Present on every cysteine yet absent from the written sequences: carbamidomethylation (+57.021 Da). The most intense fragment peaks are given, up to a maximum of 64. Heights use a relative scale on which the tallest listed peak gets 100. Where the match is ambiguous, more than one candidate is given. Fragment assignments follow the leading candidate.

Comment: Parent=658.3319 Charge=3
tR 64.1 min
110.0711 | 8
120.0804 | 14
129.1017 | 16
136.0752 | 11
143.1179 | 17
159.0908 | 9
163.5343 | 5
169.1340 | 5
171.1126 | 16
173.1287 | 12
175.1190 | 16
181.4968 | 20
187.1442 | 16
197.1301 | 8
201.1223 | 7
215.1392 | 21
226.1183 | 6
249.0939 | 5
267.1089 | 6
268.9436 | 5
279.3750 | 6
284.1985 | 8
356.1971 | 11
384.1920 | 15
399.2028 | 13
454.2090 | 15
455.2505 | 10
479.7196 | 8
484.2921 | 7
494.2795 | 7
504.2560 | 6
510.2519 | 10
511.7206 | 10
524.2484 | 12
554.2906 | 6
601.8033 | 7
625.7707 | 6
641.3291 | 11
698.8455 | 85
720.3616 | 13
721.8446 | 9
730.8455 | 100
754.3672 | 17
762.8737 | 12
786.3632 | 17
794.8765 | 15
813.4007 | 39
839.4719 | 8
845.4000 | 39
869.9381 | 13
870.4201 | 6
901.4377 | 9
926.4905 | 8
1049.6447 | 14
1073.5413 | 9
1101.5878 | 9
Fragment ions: y_1 at 175.1190 | y_8(2+) at 454.2090 | y_9(2+) at 511.7206 | y_11(2+) at 625.7707 | y_13(2+) at 730.8455 | y_14(2+) at 794.8765 | y_15(2+) at 845.4000 | b_2 at 171.1126 | b_3 at 284.1985 | y_9-64(2+) at 479.7196 | y_13-64(2+) at 698.8455 | y_13-18(2+) at 721.8446 | y_14-17(2+) at 786.3632 | y_15-64(2+) at 813.4007 | b_14-17(2+) at 762.8737 | a_2 at 143.1179
Match: GLLTQPLLDDGDRM[Oxidation]AGER
Conf.: 0.90
Lower-ranked matches: n/a
Mods: oxidation on M14
Molecular formula: C81H137N25O30S
Intensity explained: 51%
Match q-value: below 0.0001
Source protein: Vacuolar transporter chaperone complex subunit 2 (vtc2, A0A125YS36)
Position in protein: 976-993
Neutral mass: 1971.974 Da
Residues the ladder does not order: G1-L2, P6-L7, L8-D9, G11-E17

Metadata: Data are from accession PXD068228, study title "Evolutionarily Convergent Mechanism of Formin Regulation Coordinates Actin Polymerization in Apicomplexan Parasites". In terms of species, the sample is from Toxoplasma gondii ME49. Sample conditions: strain: ME49; extract: in-gel tryptic digest. Protein digestion was performed with trypsin. Spectra were acquired on Orbitrap Eclipse.